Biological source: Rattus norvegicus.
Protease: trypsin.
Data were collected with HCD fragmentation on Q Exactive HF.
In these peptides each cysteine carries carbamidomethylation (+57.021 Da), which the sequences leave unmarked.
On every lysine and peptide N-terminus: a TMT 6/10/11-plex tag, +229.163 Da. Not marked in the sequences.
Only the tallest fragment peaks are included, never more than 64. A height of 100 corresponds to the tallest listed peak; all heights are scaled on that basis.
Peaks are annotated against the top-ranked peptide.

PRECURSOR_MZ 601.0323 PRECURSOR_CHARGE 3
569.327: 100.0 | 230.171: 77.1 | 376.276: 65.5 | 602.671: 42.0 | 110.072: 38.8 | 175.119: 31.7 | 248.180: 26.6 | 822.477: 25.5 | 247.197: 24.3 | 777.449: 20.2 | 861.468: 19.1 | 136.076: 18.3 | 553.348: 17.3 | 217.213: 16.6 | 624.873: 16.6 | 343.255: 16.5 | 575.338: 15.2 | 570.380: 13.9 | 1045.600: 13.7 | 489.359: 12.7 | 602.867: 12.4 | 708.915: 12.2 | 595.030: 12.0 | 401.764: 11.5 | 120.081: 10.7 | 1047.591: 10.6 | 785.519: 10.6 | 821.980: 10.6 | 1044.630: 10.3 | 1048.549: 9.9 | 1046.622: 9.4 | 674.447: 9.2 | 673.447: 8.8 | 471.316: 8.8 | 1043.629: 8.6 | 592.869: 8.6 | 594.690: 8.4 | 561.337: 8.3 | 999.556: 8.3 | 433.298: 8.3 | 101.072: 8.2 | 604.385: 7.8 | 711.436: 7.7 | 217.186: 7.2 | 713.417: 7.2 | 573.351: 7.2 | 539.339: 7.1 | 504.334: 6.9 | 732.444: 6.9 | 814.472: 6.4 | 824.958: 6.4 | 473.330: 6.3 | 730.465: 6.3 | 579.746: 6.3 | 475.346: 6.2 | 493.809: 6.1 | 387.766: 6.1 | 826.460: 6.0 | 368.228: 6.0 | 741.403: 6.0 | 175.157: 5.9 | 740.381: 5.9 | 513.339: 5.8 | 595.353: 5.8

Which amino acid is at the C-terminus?
Arginine (R)

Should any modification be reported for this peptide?
The answer is no.

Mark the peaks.
  175.119 y1 +R
  553.348 y5
  999.556 y9
  401.764 b3 2+ +SKQ
  493.809 b5 2+ +PS
  575.338 b6 2+ +Y
  624.873 b7 2+ +V
  708.915 b9 2+ +PA
  368.228 y3-NH3
  595.030 prec-H2O 3+
  595.353 prec-NH3 3+
  101.072 Q immonium
  136.076 Y immonium
  230.171 cleaved tag

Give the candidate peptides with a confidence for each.
SKQPSYVPAPLR, probability 99%

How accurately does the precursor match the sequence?
Computed m/z 601.0294, giving +4.8 ppm error.

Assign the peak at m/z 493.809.
The peak at m/z 493.809 is b5 2+: the first 5 residues (SKQPS), charge 2+.

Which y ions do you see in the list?
y1, y5 and y9.